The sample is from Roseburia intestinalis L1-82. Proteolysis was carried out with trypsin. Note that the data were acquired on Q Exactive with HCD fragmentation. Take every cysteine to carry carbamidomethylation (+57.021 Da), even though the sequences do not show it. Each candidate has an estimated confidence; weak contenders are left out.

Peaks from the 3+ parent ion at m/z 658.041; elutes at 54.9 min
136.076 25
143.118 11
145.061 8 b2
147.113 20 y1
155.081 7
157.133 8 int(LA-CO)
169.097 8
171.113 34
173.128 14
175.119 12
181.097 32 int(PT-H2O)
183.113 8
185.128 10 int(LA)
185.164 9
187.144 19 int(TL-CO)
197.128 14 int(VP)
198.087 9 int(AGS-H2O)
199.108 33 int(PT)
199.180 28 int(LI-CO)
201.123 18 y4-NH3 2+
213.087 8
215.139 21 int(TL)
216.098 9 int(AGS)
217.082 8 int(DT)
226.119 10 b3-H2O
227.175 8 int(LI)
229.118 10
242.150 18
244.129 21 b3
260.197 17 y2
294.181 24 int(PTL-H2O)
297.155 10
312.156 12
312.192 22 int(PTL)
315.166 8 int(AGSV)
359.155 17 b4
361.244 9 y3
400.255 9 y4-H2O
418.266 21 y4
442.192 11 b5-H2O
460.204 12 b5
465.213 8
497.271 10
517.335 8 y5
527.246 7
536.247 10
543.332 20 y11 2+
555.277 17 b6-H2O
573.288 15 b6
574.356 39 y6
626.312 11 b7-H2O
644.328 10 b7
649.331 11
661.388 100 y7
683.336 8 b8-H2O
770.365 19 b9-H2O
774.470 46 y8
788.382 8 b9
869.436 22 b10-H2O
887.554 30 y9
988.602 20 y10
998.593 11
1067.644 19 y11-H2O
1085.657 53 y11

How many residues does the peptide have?
Number of residues: 21.

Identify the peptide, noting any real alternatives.
SGVDTLAGSVPTLISGVGTLK
Assignment confidence: near certain, 99%
Probable co-eluting peptide: VAALIYGPETVVILAGM[+15.9949]NK/3 at m/z 659.04, with b2 (171.113), b3 (242.150), y4 (465.213), y5 (536.247), y6 (649.331)